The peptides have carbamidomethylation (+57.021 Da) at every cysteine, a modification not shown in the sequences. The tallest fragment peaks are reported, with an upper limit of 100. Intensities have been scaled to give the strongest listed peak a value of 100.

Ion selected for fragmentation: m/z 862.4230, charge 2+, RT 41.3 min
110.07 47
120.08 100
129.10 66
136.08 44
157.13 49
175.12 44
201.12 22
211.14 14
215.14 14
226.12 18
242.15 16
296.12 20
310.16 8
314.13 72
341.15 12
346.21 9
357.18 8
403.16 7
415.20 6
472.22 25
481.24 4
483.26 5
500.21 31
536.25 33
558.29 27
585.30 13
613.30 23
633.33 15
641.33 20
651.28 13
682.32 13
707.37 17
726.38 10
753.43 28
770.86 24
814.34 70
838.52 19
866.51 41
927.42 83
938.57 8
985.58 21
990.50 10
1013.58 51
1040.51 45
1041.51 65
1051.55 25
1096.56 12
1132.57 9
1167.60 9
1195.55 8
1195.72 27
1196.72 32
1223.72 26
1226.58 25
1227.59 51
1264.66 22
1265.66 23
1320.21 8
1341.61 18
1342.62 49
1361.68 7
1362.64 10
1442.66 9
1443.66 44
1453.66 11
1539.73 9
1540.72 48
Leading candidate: ALPTDWLIYDEMTR
P(correct): 0.99
Other contenders: none
PTMs: none | Monoisotopic mass: 1722.8287 Da | Precursor error: +1.6 ppm | Matched intensity: 35% | Bond coverage: 10 of 13 | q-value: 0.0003 | Protein: 3'-5' RNA helicase YTHDC2 (YTHDC2, Q9H6S0) | Residues: 1029-1042 | Taxon: Homo sapiens | Order not fixed by the main ion series: A1-L2, E11-T13
Assignments:
136.08	immonium Y
157.13	a2+
175.12	y1+
296.12	internal-PTD-H2O
314.13	internal-PTD
403.16	internal-TDW
415.20	internal-DWL
500.21	internal-PTDW
536.25	y4+
613.30	internal-PTDWL
651.28	y5+
726.38	internal-PTDWLI
814.34	y6+
927.42	y7+
1040.51	y8+
1226.58	y9+
1341.61	y10+
1442.66	y11+
1539.73	y12+

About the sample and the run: The sample originates from Homo sapiens. The sample was digested using trypsin. MS/MS fragmentation: HCD.